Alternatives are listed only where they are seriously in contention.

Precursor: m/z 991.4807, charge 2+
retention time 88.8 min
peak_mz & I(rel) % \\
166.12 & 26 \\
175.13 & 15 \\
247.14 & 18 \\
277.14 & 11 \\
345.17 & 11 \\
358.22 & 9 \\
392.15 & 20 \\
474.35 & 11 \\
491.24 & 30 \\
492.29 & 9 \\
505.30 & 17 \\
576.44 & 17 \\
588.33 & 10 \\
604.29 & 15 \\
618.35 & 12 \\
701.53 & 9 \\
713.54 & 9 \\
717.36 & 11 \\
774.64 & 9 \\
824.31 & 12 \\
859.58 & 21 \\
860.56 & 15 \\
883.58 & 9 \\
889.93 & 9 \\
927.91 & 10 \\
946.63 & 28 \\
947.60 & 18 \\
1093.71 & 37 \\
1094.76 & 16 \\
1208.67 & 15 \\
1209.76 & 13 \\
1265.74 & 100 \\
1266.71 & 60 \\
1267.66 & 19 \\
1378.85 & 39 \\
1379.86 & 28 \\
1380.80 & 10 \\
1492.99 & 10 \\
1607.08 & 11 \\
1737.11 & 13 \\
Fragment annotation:
175.13	y1
345.17	y3
474.35	y4
588.33	y5
701.53	y6
859.58	y8
946.63	y9
1093.71	y10
1208.67	y11
1265.74	y12
1378.85	y13
1607.08	y15
247.14	b2
491.24	b4
604.29	b5
717.36	b6
774.64	b7
358.22	b3-H2O
576.44	a5
492.29	b4 iso1
860.56	y8 iso1
947.60	y9 iso1
1094.76	y10 iso1
1209.76	y11 iso1
1266.71	y12 iso1
1379.86	y13 iso1
Sequence: VM[+15.9949]EDLLGDFSGTLNEAVR
Conf.: secure, 99%
Mods: oxidation on M2
Elemental formula: C84H136N22O31S
Theoretical neutral mass: 1980.9463 Da
Intensity explained: 76%
Protein's organism: Toxoplasma gondii
Measured neutral mass: 1980.947 Da

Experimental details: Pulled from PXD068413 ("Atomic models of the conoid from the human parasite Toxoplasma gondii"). The sample under study is from Toxoplasma gondii. Proteolysis: trypsin. The instrument used was Orbitrap Eclipse. MS2 resolution: low (0.5 m/z tolerance).